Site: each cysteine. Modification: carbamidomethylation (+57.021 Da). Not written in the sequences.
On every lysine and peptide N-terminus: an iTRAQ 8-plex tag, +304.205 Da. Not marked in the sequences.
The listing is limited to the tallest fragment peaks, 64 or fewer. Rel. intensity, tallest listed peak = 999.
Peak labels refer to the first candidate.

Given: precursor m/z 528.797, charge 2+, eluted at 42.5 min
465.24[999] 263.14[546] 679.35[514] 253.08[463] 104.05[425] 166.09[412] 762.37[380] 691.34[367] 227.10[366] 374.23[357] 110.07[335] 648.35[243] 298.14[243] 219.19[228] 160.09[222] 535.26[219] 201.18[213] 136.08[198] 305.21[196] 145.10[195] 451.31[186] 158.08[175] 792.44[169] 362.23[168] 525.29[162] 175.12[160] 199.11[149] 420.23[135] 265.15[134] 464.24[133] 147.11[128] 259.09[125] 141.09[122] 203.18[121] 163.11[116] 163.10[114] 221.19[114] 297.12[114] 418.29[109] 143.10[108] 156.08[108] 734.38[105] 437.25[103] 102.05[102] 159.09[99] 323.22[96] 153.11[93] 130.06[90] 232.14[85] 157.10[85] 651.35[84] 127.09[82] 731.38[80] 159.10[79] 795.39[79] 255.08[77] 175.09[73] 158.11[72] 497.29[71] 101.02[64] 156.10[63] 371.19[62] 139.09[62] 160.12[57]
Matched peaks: -
Top candidate: unassigned
Precursor neutral mass: 1055.579 Da

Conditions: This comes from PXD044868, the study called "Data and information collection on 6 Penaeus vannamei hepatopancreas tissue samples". The material is from Penaeus vannamei. Conditions of this sample: material: hepatopancreas; treatment: white spot syndrome virus infection; time: 12 h post infection. Protein cleavage by trypsin. Instrument = Q Exactive HF.